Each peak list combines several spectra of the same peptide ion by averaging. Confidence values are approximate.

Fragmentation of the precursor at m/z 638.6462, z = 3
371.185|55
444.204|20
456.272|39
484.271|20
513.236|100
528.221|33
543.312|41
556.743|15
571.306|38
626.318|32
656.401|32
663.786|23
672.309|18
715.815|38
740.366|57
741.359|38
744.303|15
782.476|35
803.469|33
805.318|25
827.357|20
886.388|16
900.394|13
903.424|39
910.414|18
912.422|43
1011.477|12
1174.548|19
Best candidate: ALDAISPDEVYNLAAQSH, probability 90%
PTMs: none
Chemical formula: C83H128N22O30
Share of listed intensity explained: 71%
Order taken from the database: A1-A4, P7-E9, A14-H18
Assignments: y5 513.24, y7 740.37, b4 371.19, b9 912.42, a6 543.31, y8 903.42, a5 456.27, y7 iso1 741.36, b6 571.31, y13(2+) 715.82, y6 626.32, y12-NH3(2+) 663.79, b5 484.27, b11 1174.55, y12(2+) 672.31, y8-NH3 886.39, b10 1011.48

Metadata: The sample was sourced from Zea mays. Fragmentation used: CID.